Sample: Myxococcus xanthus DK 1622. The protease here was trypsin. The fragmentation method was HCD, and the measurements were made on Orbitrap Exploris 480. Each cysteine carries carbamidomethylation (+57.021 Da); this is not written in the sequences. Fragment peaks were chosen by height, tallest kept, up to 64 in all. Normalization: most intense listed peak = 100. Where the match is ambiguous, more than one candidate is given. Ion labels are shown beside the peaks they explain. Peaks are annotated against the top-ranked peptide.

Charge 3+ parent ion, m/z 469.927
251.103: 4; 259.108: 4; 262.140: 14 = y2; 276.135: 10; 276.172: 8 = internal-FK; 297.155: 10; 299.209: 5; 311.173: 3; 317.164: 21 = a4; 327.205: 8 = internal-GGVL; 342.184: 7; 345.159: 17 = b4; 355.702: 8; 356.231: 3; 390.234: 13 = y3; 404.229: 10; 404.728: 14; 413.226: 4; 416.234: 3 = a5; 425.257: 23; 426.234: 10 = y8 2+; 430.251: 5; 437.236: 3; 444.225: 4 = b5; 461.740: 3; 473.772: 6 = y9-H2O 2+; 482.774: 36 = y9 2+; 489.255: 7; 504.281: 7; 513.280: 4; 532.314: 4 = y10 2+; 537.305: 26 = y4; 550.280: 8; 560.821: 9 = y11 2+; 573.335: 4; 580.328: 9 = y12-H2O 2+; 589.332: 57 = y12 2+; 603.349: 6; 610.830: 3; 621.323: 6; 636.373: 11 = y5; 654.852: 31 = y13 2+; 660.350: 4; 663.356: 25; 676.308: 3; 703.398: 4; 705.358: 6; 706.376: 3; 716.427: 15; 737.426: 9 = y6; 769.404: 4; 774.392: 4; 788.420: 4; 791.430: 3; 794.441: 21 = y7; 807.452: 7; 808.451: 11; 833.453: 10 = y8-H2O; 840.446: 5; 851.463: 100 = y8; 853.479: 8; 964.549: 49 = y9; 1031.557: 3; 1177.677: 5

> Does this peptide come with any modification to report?
No reportable modification.

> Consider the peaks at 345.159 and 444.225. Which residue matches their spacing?
The gap amounts to 99.066; the matching residue is valine (V) at residue mass 99.068.

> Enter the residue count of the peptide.
Length: 14 residues.

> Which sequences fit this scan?
VMGGVLGGTVFKDK, 99%

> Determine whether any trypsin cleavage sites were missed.
Count: 1. Location: after K12.

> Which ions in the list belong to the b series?
b4 and b5.